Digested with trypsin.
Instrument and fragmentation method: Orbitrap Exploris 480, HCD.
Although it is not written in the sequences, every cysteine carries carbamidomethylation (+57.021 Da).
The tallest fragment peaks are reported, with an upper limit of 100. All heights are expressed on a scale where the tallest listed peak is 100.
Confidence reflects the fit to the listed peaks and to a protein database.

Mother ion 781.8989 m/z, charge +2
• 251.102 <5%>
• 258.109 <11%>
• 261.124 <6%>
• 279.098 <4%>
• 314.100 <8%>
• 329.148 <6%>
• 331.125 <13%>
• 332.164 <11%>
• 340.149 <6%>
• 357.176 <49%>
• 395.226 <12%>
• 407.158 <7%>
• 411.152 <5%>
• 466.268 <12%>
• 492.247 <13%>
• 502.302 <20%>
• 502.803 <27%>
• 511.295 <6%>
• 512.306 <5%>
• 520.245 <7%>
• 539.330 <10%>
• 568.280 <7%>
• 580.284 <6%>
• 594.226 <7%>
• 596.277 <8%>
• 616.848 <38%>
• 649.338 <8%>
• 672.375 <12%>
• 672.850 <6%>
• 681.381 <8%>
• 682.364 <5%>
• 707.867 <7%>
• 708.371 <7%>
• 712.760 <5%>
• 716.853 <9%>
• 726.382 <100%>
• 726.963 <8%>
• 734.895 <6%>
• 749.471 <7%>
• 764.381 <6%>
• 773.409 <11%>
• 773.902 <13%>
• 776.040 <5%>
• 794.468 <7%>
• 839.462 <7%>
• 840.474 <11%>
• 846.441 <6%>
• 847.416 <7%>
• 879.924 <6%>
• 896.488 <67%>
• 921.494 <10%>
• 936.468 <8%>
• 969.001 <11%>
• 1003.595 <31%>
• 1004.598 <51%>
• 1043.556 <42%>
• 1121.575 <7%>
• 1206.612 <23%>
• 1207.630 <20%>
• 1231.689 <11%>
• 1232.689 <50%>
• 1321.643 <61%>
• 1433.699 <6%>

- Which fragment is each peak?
  395.226,y3+
466.268,y4+
726.382,y6+
839.462,y7+
896.488,y8+
1043.556,y9+
1206.612,y10+
1321.643,y11+
357.176,b3+
520.245,b4+
708.371,y6-H2O+
716.853,y12-NH3++
340.149,b3-NH3+
492.247,a4+
251.102,int(DY-CO)
261.124,int(PY)
279.098,int(DY)
407.158,int(QDY)

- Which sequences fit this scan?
  LQDYFGLPYAFTK
Probability: 99%

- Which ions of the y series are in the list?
  y3, y4, y6, y7, y8, y9, y10 and y11.

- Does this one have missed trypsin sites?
  The peptide contains none.

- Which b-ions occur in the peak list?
  b3 and b4.

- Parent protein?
  Aminopeptidase (MXAN_6822, Q1CXD4), residues 237 to 249.